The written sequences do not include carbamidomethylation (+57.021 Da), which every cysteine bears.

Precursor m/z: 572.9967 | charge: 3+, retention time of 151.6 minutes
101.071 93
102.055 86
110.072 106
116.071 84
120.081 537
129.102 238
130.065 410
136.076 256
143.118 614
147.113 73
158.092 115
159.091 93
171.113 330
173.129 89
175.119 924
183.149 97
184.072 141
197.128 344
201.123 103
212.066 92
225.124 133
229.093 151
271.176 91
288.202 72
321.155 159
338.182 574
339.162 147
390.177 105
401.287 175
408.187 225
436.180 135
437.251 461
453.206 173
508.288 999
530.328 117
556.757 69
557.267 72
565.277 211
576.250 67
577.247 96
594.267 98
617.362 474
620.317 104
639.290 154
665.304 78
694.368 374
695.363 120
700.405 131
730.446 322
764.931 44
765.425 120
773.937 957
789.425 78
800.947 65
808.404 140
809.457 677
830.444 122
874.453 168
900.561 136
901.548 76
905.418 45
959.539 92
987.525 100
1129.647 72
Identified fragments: [(101.071, "immonium Q"), (102.055, "immonium E"), (120.081, "immonium F"), (143.118, "a2"), (158.092, "y1-NH3"), (171.113, "b2"), (173.129, "int(LS-CO)"), (175.119, "y1"), (201.123, "int(LS)"), (271.176, "y2-NH3"), (288.202, "y2"), (401.287, "y3"), (530.328, "y4"), (617.362, "y5"), (700.405, "y12++"), (730.446, "y6"), (764.931, "y13-H2O++"), (765.425, "y13-NH3++"), (773.937, "y13++"), (800.947, "y14-NH3++"), (809.457, "y14++"), (874.453, "b8"), (1129.647, "y10")]
Interpretation: VAFNRTQGLLSEILR [99%]
PTMs: none
Theoretical neutral mass: 1715.9683 Da
Mass error: +0.0 ppm
Matched intensity: 46%
Backbone bonds with an ion: 11 of 14
Order taken from the database: N4-R5, T6-G8

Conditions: The biological material was derived from Homo sapiens. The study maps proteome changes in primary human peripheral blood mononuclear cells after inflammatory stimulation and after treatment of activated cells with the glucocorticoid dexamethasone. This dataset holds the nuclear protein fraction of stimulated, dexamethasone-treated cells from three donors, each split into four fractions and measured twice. The sample: material: peripheral blood mononuclear cells; treatment: inflammatory stimulation plus dexamethasone; extract: nuclear proteins; method: Q Exactive LC-MS/MS. Digest: trypsin. Fragmented using HCD.